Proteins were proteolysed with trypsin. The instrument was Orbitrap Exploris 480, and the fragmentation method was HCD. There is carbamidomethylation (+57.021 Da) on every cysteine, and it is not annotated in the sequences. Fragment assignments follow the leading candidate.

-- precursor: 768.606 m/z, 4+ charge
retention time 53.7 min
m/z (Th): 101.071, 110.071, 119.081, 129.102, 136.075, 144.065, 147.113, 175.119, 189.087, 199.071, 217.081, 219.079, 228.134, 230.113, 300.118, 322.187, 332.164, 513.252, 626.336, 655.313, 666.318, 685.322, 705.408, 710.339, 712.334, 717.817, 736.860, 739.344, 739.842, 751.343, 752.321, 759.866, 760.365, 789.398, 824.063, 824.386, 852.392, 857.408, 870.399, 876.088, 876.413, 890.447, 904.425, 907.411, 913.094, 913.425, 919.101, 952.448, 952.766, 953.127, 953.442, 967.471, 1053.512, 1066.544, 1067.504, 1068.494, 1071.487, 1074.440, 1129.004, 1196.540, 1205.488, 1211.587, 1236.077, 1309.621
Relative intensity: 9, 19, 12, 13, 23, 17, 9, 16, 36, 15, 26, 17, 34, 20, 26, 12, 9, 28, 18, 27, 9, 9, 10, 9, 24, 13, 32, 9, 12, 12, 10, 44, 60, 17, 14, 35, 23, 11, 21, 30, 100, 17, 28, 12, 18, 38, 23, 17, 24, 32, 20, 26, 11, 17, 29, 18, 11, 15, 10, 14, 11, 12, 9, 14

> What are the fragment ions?
175.119: y1+; 513.252: y4+; 626.336: y5+; 789.398: y6+; 890.447: y7+; 1053.512: y8+; 1211.587: y10+; 739.344: y12++; 852.392: y14++; 876.088: y23+++; 952.448: y25+++; 217.081: b2+; 1068.494: b10+; 907.411: y15-H2O++; 199.071: b2-H2O+; 300.118: b3-H2O+; 913.425: b9-H2O+; 189.087: a2+; 101.071: imm(Q); 110.071: imm(H); 136.075: imm(Y); 739.842: y12++ isotope

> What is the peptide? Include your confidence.
DTTQGVTLDHTAQPEHESAYTYISNHR
Estimated confidence: confident
Other candidates: none in contention

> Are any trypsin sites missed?
No site was missed.

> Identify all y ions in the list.
y1, y4, y5, y6, y7, y8, y10, y12, y14, y23 and y25.

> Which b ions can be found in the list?
b2 and b10.

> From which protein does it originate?
Acyltransferase (DW712_09510, A0A414LD77, Bacteroides intestinalis), residues 73 to 99; it is shared, with other genes numbering 3.